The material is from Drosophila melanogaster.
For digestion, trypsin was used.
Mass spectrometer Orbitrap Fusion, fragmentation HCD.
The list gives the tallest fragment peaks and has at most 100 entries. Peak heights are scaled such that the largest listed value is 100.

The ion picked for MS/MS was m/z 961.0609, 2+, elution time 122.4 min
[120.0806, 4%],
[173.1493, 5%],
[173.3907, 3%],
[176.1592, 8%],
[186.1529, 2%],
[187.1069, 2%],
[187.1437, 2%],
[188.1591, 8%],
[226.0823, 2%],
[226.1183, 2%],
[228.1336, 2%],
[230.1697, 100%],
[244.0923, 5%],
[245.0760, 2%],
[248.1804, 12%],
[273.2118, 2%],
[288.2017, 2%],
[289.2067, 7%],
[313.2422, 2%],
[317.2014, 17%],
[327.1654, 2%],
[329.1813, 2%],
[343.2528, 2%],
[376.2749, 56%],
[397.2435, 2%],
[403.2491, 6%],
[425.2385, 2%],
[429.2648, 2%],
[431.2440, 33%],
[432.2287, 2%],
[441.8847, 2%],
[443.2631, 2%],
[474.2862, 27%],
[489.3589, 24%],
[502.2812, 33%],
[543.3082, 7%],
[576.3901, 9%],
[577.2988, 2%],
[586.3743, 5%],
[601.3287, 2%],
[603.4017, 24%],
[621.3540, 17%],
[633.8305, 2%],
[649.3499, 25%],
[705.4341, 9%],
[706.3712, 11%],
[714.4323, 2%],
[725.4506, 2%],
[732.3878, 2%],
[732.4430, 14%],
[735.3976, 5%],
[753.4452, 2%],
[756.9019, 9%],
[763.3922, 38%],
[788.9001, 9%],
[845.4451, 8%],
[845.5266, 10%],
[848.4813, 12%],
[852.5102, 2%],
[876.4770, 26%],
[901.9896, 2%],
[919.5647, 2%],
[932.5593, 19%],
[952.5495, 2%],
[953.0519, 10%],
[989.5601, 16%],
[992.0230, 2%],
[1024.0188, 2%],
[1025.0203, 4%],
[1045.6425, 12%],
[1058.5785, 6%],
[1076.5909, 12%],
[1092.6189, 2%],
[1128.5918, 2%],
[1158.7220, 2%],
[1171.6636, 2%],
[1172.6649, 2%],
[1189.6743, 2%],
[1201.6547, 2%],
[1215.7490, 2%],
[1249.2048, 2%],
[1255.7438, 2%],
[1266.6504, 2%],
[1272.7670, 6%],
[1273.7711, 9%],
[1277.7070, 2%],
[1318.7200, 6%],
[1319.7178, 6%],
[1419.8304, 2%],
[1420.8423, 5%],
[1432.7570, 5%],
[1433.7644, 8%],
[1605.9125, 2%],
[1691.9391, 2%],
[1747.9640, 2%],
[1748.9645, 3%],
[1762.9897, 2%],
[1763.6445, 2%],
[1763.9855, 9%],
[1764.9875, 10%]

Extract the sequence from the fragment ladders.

Since the precursor at m/z 961.0609 has charge 2+, its neutral mass is 1920.107 Da.

y series | from C-terminus | start H2O + H+ (19.018):
y1 376.2749: +357.2571 = K(+229.16)
y2 489.3589: +113.0840 = L/I
y3 603.4017: +114.0428 = N
y4 732.4430: +129.0413 = E
y5 845.5266: +113.0836 = L/I
y6 932.5593: +87.0327 = S
y7 1045.6425: +113.0832 = L/I
y8 1158.7220: +113.0795 = L/I
y9 1215.7490: +57.0270 = G
y10 1272.7670: +57.0180 = G
y11 1419.8304: +147.0634 = F
Last y ion to MH+: 501.28 = a gap, left open

Take a proton (1.007) as the start and read the b series from the N-terminus:
b1 317.2014: +316.1941 = S with the terminal +229.16
b2 431.2440: +114.0426 = N
b3 502.2812: +71.0372 = A
b4 649.3499: +147.0687 = F
b5 706.3712: +57.0213 = G
b6 763.3922: +57.0210 = G
b7 876.4770: +113.0848 = L/I
b8 989.5601: +113.0831 = L/I
b9 1076.5909: +87.0308 = S
b10 1189.6743: +113.0834 = L/I
b11 1318.7200: +129.0457 = E
b12 1432.7570: +114.0370 = N
Last b ion to MH+ minus water: 470.35 = maybe K(+229.16) + L/I; order not shown

The spectrum matches [+229.1629]-SNAFGGILSLENLK[+229.1629], whose calculated mass is 1920.109 Da. The masses do not tell L from I, so that choice is not read from the ladders.

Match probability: 99%
Peak assignments:
- intact tag, 230.1697
- y1+, 376.2749
- b6+, 763.3922
- b3+, 502.2812
- b2+, 431.2440
- a3+, 474.2862
- b7+, 876.4770
- b4+, 649.3499
- y3+, 603.4017
- y2+, 489.3589
- y6+, 932.5593
- b1+, 317.2014
- a4+, 621.3540
- b8+, 989.5601
- y4+, 732.4430
- a7+, 848.4813
- b9+, 1076.5909
- y7+, 1045.6425
- b5+, 706.3712
- y5+, 845.5266
- y10+ isotope, 1273.7711
- b12+ isotope, 1433.7644
- a1+, 289.2067
- b11+ isotope, 1319.7178
- b9-H2O+, 1058.5785
- b11+, 1318.7200
- y10+, 1272.7670
- a2+, 403.2491
- int. EN, 244.0923
- b12+, 1432.7570
- y3-NH3+, 586.3743
- a6+, 735.3976
- imm. F, 120.0806
- parent-NH3++, 952.5495
- y9+, 1215.7490
- b10+, 1189.6743
- b10-H2O+ isotope, 1172.6649
- b10-H2O+, 1171.6636
- y11+, 1419.8304
- y4-H2O+, 714.4323
- int. NL, 228.1336
- int. EN-H2O, 226.0823
- y10-NH3+, 1255.7438
- y8+, 1158.7220